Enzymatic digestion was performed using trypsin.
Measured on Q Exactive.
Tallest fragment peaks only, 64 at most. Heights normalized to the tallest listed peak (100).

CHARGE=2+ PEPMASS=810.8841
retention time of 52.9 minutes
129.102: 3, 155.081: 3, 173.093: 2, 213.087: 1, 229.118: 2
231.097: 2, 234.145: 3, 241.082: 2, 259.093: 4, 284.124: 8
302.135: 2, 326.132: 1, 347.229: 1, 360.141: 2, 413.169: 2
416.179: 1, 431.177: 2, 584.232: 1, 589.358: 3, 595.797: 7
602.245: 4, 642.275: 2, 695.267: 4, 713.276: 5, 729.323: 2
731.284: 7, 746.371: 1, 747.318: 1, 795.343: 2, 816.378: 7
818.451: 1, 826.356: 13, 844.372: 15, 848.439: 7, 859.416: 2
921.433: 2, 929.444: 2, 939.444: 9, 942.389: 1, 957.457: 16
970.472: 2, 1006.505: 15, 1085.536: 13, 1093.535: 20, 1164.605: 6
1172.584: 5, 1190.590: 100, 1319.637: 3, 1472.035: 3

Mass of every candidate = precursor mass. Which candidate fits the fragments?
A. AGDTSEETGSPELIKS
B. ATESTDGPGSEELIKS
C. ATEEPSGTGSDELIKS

C: ATEEPSGTGSDELIKS. Compare the matched b and y ions: 3 for A, 6 for B and 12 for C.

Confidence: confident
Peak identities: y2 +KS at 234.145, y3 +I at 347.229, y5 +EL at 589.358, y8 +GSD at 848.439, y10 +GT at 1006.505, y11 +S at 1093.535, y12 +P at 1190.590, y12^2+ at 595.797, y13 +E at 1319.637, b2 +AT at 173.093, b3 +E at 302.135, b4 +E at 431.177, y12-H2O at 1172.584, b2-H2O at 155.081, b3-H2O at 284.124, b4-H2O at 413.169, int TE-H2O at 213.087, int TE at 231.097, int EE-H2O at 241.082, int EE at 259.093, int TEE at 360.141